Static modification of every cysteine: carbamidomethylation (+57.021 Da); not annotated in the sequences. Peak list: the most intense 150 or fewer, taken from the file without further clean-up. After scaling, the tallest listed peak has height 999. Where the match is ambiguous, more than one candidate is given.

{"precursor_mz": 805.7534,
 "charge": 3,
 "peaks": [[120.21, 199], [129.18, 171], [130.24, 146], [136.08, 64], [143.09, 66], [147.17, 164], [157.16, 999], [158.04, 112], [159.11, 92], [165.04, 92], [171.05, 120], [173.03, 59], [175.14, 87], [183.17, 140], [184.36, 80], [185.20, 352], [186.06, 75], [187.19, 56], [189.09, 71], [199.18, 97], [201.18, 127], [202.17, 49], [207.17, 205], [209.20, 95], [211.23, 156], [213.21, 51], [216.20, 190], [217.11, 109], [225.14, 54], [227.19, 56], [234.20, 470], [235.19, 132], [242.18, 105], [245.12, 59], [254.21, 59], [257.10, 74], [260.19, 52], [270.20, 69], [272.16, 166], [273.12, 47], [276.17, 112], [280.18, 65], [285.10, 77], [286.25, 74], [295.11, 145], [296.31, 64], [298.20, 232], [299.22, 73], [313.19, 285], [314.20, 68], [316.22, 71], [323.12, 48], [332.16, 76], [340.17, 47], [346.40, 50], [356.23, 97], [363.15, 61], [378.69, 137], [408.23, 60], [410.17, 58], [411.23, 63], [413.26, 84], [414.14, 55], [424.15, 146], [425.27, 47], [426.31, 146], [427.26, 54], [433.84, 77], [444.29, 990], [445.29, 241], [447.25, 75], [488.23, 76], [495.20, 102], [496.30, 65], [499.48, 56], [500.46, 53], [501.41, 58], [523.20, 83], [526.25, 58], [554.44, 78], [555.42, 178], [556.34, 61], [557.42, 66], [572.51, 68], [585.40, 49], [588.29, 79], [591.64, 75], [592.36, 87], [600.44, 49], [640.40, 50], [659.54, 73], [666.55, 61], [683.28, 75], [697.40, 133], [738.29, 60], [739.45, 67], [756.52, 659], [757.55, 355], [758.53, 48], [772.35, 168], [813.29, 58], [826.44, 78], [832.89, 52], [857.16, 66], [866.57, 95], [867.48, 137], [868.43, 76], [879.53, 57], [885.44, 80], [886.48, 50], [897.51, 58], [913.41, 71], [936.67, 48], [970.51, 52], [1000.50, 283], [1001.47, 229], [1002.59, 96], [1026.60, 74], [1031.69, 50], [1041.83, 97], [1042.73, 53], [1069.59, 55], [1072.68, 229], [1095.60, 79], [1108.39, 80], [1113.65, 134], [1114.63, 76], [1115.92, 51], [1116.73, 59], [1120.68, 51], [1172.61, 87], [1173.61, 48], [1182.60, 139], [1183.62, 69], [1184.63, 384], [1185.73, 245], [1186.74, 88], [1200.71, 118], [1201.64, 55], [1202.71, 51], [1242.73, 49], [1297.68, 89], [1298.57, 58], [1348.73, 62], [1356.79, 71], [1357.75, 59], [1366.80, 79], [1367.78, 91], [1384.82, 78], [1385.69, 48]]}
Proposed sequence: AISSEGARPTVDLSFQPSQPLSK (very high)
Molecular formula: C105H171N29O36 | Mass error: -2.4 ppm | Explained intensity: 41% | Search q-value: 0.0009 | From protein: Tuberin (Tsc2, P49816)
Peak annotations: y1 147.17, y2 234.20, y4 444.29, y7 756.52, y20 2+ 1072.68, y22 2+ 1172.61, b2 185.20, b3 272.16, b5 488.23, b8 772.35, b10 970.51, b11 1069.59, b12 1184.63, b13 1297.68, b14 1384.82, y1-H2O 129.18, y2-H2O 216.20, y4-H2O 426.31, y7-NH3 739.45, y8-H2O 866.57, y8-NH3 867.48, b3-H2O 254.21, a2 157.16, Imm-F 120.21, y4 isotope 445.29, y7 isotope 757.55, y8-NH3 isotope 868.43, b12 isotope 1185.73, b13 isotope 1298.57, b14 isotope 1385.69

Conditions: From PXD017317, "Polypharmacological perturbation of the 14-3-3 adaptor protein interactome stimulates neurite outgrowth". Sample organism: Rattus norvegicus. Experimental condition: material: cortical neuron lysate; time: 7 days in vitro; extract: GST-14-3-3 epsilon pull-down. Proteolytic enzyme: trypsin. Instrument: Orbitrap Fusion. Fragment masses are of low resolution, good to about 0.5 m/z.